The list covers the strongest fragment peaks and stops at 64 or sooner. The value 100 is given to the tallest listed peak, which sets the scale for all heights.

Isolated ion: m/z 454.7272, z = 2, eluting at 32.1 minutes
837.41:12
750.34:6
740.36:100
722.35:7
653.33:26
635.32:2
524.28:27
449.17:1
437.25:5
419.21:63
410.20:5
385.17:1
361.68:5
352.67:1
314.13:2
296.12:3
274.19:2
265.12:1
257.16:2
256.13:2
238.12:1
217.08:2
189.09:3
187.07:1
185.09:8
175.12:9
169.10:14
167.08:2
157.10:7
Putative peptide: APSESYVR
Posterior probability: 0.99
Other candidates: none
Modified residues: none
Chemical formula: C39H61N11O14
Calculated monoisotopic mass: 907.4399 Da
Share of listed intensity explained: 97%
From protein: Ferredoxin oxidoreductase gamma subunit (forG1, O67256)
Residues: 52-59
Species: Aquifex aeolicus
Cleavage: one end was not made by the enzyme
What each peak is: PS-28 internal at 157.10, PS-18 internal at 167.08, b2 at 169.10, y1 at 175.12, PS internal at 185.09, SE-28 internal at 189.09, SE internal at 217.08, b3-18 at 238.12, b3 at 256.13, y2-17 at 257.16, y2 at 274.19, PSE-18 internal at 296.12, PSE internal at 314.13, y6-18(2+) at 361.68, b4 at 385.17, y7-18(2+) at 410.20, y7(2+) at 419.21, y3 at 437.25, y4 at 524.28, y5-18 at 635.32, y5 at 653.33, y6-18 at 722.35, y6 at 740.36, y7 at 837.41

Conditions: The sample analysed here came from Aquifex aeolicus. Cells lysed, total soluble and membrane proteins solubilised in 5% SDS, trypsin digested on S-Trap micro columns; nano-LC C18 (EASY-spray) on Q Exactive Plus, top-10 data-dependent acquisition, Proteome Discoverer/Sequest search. Sample details: strain: VF5; material: cells; medium: SME mineral medium with thiosulfate under H2/CO2; time: late exponential phase; extract: total protein extract (5% SDS), S-Trap digestion. Peptides were produced with trypsin as the protease. Fragment ions were generated by HCD.